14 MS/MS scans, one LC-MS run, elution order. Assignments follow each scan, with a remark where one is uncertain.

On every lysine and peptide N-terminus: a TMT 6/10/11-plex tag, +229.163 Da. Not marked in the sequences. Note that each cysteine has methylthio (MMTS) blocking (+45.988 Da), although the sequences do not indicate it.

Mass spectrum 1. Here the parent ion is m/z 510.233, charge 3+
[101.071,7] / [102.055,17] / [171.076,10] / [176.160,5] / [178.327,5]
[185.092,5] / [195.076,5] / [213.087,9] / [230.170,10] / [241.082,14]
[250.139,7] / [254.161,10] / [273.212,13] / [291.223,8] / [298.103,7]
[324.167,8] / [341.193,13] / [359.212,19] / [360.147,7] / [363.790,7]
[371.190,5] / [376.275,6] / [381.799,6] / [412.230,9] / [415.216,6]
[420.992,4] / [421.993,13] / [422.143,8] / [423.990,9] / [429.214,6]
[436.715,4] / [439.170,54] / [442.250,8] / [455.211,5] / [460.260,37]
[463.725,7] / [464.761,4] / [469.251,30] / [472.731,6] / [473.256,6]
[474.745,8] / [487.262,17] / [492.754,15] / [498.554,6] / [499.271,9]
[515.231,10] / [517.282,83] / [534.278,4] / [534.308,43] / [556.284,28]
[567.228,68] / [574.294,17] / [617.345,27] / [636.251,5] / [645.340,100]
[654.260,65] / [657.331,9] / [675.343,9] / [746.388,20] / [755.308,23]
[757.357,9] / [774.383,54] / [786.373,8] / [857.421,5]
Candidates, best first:
* ETGQETSGAPRS[Phospho], probability 99%
Explained intensity: 69%
Observed mass: 1527.677 Da
Assigned peaks:
Imm-Q: 101.071
Imm-E: 102.055
intact tag: 230.170
internal PR: 254.161
y3-H3PO4: 341.193
b1: 359.212
y4-H3PO4: 412.230
y3-NH3: 422.143
y3: 439.170
b2-H2O: 442.250
b2: 460.260
y5-H3PO4: 469.251
b3-H2O: 499.271
b3: 517.282
y6-H3PO4: 556.284
y5: 567.228
a4: 617.345
y6-H2O: 636.251
b4: 645.340
y6: 654.260
y7-H3PO4: 657.331
a5: 746.388
y7: 755.308
b5-NH3: 757.357
b5: 774.383
y8-H3PO4: 786.373
b6-H2O: 857.421

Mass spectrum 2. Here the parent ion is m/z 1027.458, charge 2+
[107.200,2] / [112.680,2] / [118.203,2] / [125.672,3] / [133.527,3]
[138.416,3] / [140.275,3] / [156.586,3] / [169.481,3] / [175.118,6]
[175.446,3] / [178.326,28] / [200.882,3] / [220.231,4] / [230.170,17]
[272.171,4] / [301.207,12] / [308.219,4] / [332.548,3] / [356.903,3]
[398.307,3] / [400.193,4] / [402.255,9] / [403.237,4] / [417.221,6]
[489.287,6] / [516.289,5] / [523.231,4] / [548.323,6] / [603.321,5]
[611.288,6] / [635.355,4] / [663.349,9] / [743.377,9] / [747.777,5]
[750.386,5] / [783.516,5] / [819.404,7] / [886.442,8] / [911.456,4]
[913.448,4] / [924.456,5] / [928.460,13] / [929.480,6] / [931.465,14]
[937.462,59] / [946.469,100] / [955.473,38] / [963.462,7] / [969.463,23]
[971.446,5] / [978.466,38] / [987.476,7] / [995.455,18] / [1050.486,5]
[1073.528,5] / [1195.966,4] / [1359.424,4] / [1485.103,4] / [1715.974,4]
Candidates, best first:
* ATSSSSSSS[Phospho]GVGM[Oxidation]SVGQGR, probability 75%
* ATSSSSS[Phospho]SSGVGM[Oxidation]SVGQGR, probability 10%
* ATSSSSSS[Phospho]SGVGM[Oxidation]SVGQGR, probability 5%
Observed mass: 2052.901 Da
Assigned peaks, assuming the first:
y1: 175.118
intact tag: 230.170
b1: 301.207
y4-NH3: 400.193
b2: 402.255
y4: 417.221
b3: 489.287
y5: 516.289
y6: 603.321
a5: 635.355
b5: 663.349
y8-CH4SO: 743.377
b6: 750.386
b7-H2O: 819.404
b8: 924.456
y10: 963.462
parent-H3PO4^2+: 978.466
parent-CH4SO^2+: 995.455
b10-H3PO4: 1050.486

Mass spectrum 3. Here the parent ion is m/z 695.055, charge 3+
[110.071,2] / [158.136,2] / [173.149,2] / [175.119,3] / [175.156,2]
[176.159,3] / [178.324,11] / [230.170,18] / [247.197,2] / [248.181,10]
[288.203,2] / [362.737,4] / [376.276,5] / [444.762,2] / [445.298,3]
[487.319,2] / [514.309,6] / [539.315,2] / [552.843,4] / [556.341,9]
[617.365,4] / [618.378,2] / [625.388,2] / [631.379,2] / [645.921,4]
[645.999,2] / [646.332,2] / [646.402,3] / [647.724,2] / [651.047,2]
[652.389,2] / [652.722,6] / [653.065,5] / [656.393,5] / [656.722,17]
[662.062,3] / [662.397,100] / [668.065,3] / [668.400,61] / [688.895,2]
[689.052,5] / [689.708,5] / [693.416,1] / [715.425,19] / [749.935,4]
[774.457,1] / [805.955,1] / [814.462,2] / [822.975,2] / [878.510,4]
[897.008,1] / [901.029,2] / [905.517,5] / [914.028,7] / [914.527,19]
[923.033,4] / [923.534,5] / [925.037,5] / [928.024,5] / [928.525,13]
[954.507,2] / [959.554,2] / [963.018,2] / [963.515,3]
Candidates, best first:
* TRS[Phospho]PVEKENQK, probability 99%
Explained intensity: 39%
Observed mass: 2082.143 Da
Assigned peaks:
intact tag: 230.170
y1: 376.276
b2: 487.319
y5^2+: 552.843
b3-H3PO4: 556.341
y6^2+: 617.365
y3: 618.378
parent-H3PO4^3+: 662.397
parent-H2O^3+: 689.052
y8^2+: 715.425
y9-H3PO4^2+: 749.935

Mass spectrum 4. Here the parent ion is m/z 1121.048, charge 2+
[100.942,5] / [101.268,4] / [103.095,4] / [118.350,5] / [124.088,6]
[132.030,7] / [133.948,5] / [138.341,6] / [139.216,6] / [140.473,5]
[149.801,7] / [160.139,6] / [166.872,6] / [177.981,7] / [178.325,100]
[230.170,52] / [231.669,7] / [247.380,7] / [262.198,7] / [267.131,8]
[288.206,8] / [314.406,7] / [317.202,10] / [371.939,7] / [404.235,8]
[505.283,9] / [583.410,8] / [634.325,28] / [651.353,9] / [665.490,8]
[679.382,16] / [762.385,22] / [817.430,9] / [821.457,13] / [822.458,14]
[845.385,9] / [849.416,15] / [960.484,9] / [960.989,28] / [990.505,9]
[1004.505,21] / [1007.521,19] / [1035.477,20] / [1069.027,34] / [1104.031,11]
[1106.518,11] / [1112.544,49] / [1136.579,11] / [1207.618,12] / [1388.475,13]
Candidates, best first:
* SSTEQSGEAQGEAAKSES, probability 99%
Explained intensity: 40%
Observed mass: 2240.081 Da
Assigned peaks:
intact tag: 230.170
b1: 317.202
b2: 404.235
b3: 505.283
b4: 634.325
y4: 679.382
b5: 762.385
y6: 821.457
b6: 849.416
b15^2+: 960.484
y8: 1007.521
b8: 1035.477
b9: 1106.518
parent-NH3^2+: 1112.544

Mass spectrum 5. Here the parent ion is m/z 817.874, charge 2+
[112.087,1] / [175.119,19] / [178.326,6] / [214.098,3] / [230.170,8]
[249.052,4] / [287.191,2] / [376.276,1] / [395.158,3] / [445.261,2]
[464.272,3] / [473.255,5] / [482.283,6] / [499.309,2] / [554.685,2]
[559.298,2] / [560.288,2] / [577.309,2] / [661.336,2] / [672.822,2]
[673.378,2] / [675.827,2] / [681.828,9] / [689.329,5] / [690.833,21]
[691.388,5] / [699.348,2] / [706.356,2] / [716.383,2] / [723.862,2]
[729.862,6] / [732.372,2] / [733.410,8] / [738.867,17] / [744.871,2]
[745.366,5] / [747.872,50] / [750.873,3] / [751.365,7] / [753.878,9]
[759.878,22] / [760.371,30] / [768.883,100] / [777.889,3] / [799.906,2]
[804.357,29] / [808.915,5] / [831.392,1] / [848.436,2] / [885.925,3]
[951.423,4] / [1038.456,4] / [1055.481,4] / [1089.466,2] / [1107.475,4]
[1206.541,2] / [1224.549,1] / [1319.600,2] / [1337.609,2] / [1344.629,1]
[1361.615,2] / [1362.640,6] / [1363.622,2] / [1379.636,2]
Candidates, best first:
* GGESEDFSS[Phospho]VRR, probability 98%
Explained intensity: 46%
Observed mass: 1633.733 Da
Assigned peaks:
Imm-R-NH3: 112.087
y1: 175.119
intact tag: 230.170
b1: 287.191
a3: 445.261
b3: 473.255
y4-H3PO4: 499.309
b4: 560.288
a5: 661.336
b11-H3PO4^2+: 681.828
b5: 689.329
y6-H3PO4: 733.410
parent-H3PO4^2+: 768.883
b6: 804.357
y6: 831.392
y7-H3PO4: 848.436
b7: 951.423
b8: 1038.456
b9-H3PO4: 1107.475
b10-H3PO4: 1206.541
b11-H3PO4: 1362.640

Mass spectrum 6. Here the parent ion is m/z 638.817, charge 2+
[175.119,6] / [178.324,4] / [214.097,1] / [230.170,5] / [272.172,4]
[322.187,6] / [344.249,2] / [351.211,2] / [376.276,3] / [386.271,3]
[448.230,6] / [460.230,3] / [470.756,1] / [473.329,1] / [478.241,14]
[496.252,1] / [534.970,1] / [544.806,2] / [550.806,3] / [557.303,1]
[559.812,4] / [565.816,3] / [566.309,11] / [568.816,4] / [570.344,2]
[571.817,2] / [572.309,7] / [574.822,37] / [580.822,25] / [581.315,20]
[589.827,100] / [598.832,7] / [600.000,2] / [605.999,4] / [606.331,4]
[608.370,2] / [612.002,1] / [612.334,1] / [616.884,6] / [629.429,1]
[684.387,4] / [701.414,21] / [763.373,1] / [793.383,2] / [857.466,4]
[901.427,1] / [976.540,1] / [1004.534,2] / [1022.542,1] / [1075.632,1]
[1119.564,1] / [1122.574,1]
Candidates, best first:
* RSIDSS[Phospho]FR, probability 55%
* RSIDS[Phospho]SFR, probability 40%
Observed mass: 1275.619 Da
Assigned peaks, assuming the first:
y1: 175.119
intact tag: 230.170
y2: 322.187
b4^2+: 351.211
b1: 386.271
y4-H3PO4: 478.241
parent-H3PO4^2+: 589.827
b4-NH3: 684.387
b4: 701.414
y7-H3PO4: 793.383
b6-H3PO4: 857.466
b7-H3PO4: 1004.534

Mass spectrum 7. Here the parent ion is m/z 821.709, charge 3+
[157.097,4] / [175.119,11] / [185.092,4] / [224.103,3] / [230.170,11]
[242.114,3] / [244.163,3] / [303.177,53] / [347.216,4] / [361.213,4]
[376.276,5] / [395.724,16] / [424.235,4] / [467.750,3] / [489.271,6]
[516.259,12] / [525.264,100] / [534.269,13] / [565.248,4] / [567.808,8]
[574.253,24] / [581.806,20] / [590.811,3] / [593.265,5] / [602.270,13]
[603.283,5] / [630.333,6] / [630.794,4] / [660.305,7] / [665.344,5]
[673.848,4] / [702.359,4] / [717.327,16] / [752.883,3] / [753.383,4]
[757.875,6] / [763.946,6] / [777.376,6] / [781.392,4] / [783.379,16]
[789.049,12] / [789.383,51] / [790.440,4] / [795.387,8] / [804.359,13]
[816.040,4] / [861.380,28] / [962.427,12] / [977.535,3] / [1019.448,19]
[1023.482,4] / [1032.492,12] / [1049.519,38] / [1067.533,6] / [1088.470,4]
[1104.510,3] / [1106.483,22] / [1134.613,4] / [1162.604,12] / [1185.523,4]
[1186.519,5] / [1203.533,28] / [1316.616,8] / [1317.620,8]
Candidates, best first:
* TRAYS[Phospho]GSDLPSGTGSGGGGADGAR, probability 95%
Explained intensity: 75%
Observed mass: 2462.105 Da
Assigned peaks:
internal PS-CO: 157.097
y1: 175.119
internal PS: 185.092
internal PSG-H2O: 224.103
intact tag: 230.170
internal PSG: 242.114
b2^2+: 244.163
y3: 303.177
b4^2+: 361.213
b5-H3PO4^2+: 395.724
b6-H3PO4^2+: 424.235
b7-H3PO4^2+: 467.750
b8-H3PO4^2+: 525.264
b8-H2O^2+: 565.248
b8^2+: 574.253
b9-H3PO4^2+: 581.806
y15-H2O^2+: 593.265
y15^2+: 602.270
y7: 603.283
b10-H3PO4^2+: 630.333
b9^2+: 630.794
y8: 660.305
b11-H3PO4^2+: 673.848
b12-H3PO4^2+: 702.359
y9: 717.327
b13-H3PO4^2+: 752.883
b13-H3PO4^2+ iso1: 753.383
b14-H3PO4^2+: 781.392
parent-H3PO4^3+: 789.049
b5-H3PO4: 790.440
y10: 804.359
y11: 861.380
y12: 962.427
y13: 1019.448
b8-H3PO4: 1049.519
y14-H2O: 1088.470
y14: 1106.483
b9-H3PO4: 1162.604
y15-H2O: 1185.523
y15-H2O iso1: 1186.519
y15: 1203.533
y16: 1316.616
y16 iso1: 1317.620

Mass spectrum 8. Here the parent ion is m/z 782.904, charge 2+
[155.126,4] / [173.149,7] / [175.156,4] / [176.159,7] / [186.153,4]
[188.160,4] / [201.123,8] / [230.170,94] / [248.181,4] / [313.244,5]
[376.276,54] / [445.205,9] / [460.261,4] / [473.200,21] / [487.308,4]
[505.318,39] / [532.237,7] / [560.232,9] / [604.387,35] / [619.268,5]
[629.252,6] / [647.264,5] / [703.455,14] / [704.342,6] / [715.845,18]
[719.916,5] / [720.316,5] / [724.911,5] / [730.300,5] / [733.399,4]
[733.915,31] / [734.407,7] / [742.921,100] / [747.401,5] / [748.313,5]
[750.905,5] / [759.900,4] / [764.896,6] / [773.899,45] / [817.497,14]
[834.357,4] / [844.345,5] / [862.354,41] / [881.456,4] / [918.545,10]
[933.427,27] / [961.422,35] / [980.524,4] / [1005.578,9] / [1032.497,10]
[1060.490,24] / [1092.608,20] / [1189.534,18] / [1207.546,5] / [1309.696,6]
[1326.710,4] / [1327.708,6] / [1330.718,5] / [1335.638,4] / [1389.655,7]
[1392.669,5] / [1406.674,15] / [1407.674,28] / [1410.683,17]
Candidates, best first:
* Y[Phospho]SSTNVVEK, probability 99%
Explained intensity: 65%
Observed mass: 1563.793 Da
Assigned peaks:
intact tag: 230.170
y1: 376.276
a1: 445.205
b1: 473.200
y2-H2O: 487.308
y2: 505.318
a2: 532.237
b2: 560.232
y3: 604.387
a3: 619.268
b3-H2O: 629.252
b3: 647.264
y4: 703.455
a4: 720.316
b4-H2O: 730.300
parent-H3PO4^2+: 733.915
b4: 748.313
parent-H2O^2+: 773.899
y5: 817.497
a5: 834.357
b5-H2O: 844.345
b5: 862.354
y6: 918.545
a6: 933.427
b6: 961.422
y7: 1005.578
a7: 1032.497
b7: 1060.490
y8: 1092.608
b8: 1189.534

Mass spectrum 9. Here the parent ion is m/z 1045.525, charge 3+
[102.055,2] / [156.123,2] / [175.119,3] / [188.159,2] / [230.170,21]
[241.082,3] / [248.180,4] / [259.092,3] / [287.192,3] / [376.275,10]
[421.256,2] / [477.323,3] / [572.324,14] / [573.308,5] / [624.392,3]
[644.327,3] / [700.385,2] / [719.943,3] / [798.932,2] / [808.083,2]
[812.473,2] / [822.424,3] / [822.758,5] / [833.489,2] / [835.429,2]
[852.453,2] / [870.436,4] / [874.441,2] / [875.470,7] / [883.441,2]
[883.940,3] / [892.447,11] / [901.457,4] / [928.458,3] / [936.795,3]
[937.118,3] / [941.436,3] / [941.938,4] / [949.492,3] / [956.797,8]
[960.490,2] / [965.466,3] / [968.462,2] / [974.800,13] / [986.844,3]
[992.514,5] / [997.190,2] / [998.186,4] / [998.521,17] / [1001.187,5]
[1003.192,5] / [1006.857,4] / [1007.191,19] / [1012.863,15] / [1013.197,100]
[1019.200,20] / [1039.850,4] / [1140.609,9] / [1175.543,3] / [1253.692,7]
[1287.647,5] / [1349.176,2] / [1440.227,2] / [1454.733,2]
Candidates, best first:
* GLGDQSSSRTS[Phospho]PGRADLPGSSSTFTK, probability 75%
* GLGDQSSS[Phospho]RTSPGRADLPGSSSTFTK, probability 10%
* GLGDQSSSRT[Phospho]SPGRADLPGSSSTFTK, probability 5%
Observed mass: 3133.553 Da
Assigned peaks, assuming the first:
intact tag: 230.170
b1: 287.192
y1: 376.275
y2: 477.323
b4: 572.324
y3: 624.392
b11-H3PO4^2+: 644.327
b5: 700.385
y5: 812.473
b7: 874.441
y15^2+: 875.470
b16-H3PO4^2+: 892.447
b16^2+: 941.436
b16^2+ iso1: 941.938
parent-H3PO4^3+: 1012.863
parent-NH3^3+: 1039.850
y9: 1140.609
y10: 1253.692
b11-H3PO4: 1287.647

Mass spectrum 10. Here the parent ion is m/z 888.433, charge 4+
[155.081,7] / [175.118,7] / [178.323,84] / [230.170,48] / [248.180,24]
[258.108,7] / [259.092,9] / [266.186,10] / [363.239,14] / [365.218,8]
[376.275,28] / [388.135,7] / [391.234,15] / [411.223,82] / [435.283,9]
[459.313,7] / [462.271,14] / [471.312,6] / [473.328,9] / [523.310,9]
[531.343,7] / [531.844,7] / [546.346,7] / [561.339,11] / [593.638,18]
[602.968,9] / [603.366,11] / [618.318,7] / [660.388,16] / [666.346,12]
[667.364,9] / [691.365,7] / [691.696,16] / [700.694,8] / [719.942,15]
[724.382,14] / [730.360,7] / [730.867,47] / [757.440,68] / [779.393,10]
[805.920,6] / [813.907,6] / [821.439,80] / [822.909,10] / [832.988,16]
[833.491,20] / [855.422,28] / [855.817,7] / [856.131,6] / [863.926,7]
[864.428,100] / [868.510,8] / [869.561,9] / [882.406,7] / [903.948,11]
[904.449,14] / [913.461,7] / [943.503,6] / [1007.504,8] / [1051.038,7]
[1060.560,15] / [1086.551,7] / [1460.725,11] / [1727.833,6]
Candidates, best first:
* AGGPKPCSEEPST[Phospho]PPPVAVGTGEPGGSM[Oxidation]K, probability 70%
* AGGPKPCSEEPS[Phospho]TPPPVAVGTGEPGGSM[Oxidation]K, probability 15%
* something unlisted, probability 15%
Observed mass: 3549.703 Da
Assigned peaks, assuming the first:
internal GP: 155.081
intact tag: 230.170
internal EE: 259.092
internal PPVA: 365.218
y1: 376.275
internal PPPV: 391.234
y6^2+: 411.223
b5^2+: 435.283
y2-CH4SO: 459.313
internal PPPVA: 462.271
y2: 523.310
y3-CH4SO: 546.346
internal PPPVAV: 561.339
y4-CH4SO: 603.366
y5-CH4SO: 660.388
b9^2+: 666.346
y4: 667.364
y5: 724.382
b10^2+: 730.867
y6-CH4SO: 757.440
b11^2+: 779.393
y15-H2O^2+: 805.920
b12-H2O^2+: 813.907
y6: 821.439
b12^2+: 822.909
b13-H3PO4^2+: 864.428
b5: 869.561
y8-CH4SO: 943.503
y8: 1007.504
b10: 1460.725

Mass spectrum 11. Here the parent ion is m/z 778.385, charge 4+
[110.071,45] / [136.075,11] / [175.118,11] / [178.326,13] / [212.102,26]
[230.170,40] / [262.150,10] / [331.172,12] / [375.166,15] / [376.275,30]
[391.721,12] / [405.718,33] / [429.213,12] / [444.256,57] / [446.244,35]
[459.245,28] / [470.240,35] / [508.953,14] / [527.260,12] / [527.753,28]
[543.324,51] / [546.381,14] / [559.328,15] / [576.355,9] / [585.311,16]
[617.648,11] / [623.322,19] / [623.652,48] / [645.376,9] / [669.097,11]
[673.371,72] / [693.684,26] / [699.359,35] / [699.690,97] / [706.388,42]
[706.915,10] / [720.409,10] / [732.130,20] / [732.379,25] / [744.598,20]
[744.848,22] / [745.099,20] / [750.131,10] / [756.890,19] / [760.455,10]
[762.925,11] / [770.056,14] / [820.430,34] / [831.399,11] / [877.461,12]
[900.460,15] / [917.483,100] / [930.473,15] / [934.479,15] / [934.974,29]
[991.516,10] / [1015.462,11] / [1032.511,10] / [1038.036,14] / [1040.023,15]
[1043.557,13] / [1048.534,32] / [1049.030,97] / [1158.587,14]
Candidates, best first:
* TDLNHENLKGGDDLDPNYVLS[Phospho]SR, probability 90%
* TDLNHENLKGGDDLDPNYVLSS[Phospho]R, probability 10%
Explained intensity: 54%
Observed mass: 3109.511 Da
Assigned peaks, assuming the first:
Imm-H: 110.071
Imm-Y: 136.075
y1: 175.118
internal PN: 212.102
intact tag: 230.170
y2: 262.150
y3-H3PO4: 331.172
internal PNY: 375.166
b5^2+: 405.718
y4-H3PO4: 444.256
b2: 446.244
y8-H3PO4^2+: 459.245
b6^2+: 470.240
b7^2+: 527.260
y5-H3PO4: 543.324
b3: 559.328
b13^3+: 623.322
a4: 645.376
b4: 673.371
b15^3+: 699.359
y6-H3PO4: 706.388
y7-H3PO4: 820.430
y8-H3PO4: 917.483
b13^2+: 934.479
b13^2+ iso1: 934.974
y8: 1015.462
y9-H3PO4: 1032.511
b15-NH3^2+: 1040.023
b15^2+: 1048.534

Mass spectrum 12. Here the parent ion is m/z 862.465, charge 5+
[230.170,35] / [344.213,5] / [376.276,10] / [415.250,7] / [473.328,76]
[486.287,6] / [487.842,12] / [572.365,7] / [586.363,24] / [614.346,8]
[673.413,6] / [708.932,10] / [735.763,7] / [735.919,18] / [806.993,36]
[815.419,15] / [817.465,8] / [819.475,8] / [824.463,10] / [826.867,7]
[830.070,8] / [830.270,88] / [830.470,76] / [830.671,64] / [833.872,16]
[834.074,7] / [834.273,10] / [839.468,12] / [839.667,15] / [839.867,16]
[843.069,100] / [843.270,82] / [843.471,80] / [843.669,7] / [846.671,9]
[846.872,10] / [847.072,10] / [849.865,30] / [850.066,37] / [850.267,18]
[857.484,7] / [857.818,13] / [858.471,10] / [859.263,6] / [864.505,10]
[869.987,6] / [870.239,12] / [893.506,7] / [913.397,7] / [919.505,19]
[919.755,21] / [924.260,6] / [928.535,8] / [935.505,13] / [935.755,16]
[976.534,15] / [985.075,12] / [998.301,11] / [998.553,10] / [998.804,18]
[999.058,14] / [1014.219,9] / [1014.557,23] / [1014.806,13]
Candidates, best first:
* NAAGAISKPSDSTGPIT[Phospho]AKDEVELPRISM[Oxidation]DPK, probability 50%
* NAAGAISKPSDS[Phospho]TGPITAKDEVELPRISM[Oxidation]DPK, probability 15%
* NAAGAISKPSDSTGPITAKDEVELPRIS[Phospho]M[Oxidation]DPK, probability 15%
* NAAGAISKPSDST[Phospho]GPITAKDEVELPRISM[Oxidation]DPK, probability 10%
* something unlisted, probability 10%
Observed mass: 4307.289 Da
Assigned peaks, assuming the first:
intact tag: 230.170
b1: 344.213
y1: 376.276
b2: 415.250
y2: 473.328
b3: 486.287
b8^2+: 586.363
b5: 614.346
b11^2+: 735.919
b14^2+: 858.471
y6: 935.505

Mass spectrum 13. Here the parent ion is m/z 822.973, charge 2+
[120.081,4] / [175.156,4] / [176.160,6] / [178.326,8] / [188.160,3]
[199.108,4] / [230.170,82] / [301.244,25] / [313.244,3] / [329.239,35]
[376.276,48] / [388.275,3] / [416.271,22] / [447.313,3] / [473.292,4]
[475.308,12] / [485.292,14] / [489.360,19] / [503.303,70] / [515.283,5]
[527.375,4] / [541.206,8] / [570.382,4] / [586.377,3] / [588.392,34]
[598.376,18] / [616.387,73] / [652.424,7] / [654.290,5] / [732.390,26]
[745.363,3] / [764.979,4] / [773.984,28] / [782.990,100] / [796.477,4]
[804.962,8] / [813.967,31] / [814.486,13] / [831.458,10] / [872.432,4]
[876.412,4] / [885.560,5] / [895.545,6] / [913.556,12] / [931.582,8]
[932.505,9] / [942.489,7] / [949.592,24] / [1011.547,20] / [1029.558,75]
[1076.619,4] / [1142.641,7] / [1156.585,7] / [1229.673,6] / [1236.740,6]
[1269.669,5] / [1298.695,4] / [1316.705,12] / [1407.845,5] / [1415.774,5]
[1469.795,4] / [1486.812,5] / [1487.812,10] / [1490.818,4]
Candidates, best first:
* VSSLPTVY[Phospho]LK, probability 99%
Explained intensity: 74%
Observed mass: 1643.931 Da
Assigned peaks:
internal PT: 199.108
intact tag: 230.170
a1: 301.244
b1: 329.239
y1: 376.276
a2: 388.275
b2: 416.271
a3: 475.308
b3-H2O: 485.292
y2: 489.360
b3: 503.303
y6^2+: 515.283
internal PTVY[Phospho]: 541.206
a4: 588.392
b4-H2O: 598.376
b4: 616.387
internal PTVY[Phospho]L: 654.290
y3: 732.390
parent-H3PO4^2+: 773.984
b6-H2O: 796.477
parent-H2O^2+: 813.967
b6: 814.486
y4: 831.458
a7: 885.560
b7-H2O: 895.545
b7: 913.556
y5: 932.505
y6-H2O: 1011.547
y6: 1029.558
y7: 1142.641
b8: 1156.585
y8: 1229.673
b9: 1269.669
y9-H2O: 1298.695
y9: 1316.705

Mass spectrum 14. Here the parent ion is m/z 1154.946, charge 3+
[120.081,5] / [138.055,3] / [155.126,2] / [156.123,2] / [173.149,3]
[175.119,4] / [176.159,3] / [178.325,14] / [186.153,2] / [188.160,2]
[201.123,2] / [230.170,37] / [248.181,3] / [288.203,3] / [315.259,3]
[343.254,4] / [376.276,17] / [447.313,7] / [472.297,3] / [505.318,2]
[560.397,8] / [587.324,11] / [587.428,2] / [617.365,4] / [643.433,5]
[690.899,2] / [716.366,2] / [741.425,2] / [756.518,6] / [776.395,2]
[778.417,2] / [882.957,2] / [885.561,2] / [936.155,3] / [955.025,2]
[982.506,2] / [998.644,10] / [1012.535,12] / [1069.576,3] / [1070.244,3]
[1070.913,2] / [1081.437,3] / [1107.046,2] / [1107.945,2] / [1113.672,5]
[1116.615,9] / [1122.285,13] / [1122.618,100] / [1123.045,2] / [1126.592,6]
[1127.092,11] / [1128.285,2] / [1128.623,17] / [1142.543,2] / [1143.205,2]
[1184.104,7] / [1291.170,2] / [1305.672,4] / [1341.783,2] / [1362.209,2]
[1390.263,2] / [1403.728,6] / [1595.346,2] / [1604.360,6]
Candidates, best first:
* LEDECSELKKDIDDLELT[Phospho]LAK, probability 99%
Explained intensity: 43%
Observed mass: 3461.816 Da
Assigned peaks:
intact tag: 230.170
a1: 315.259
b1: 343.254
y1: 376.276
y2: 447.313
b2: 472.297
y3: 560.397
b3: 587.324
y4-H3PO4: 643.433
b4: 716.366
y5-H3PO4: 756.518
b9^2+: 776.395
y6-H3PO4: 885.561
b10^2+: 955.025
y7-H3PO4: 998.644
b11^2+: 1012.535
b7: 1081.437
y8-H3PO4: 1113.672
parent-H3PO4^3+: 1122.285
b13^2+: 1126.592
b13^2+ iso1: 1127.092
b14^2+: 1184.104
y10-H3PO4: 1341.783

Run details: The sample derives from Mus musculus. Sample details: strain: C57BL/6J; material: quadriceps muscle; extract: TiO2 phosphopeptide enrichment (acetyl-lysine flow-through); sex: male; mixed groups: young, aged, aged + Corylin, pooled reference. Protein digestion was performed with trypsin. Instrument = Orbitrap Fusion Lumos.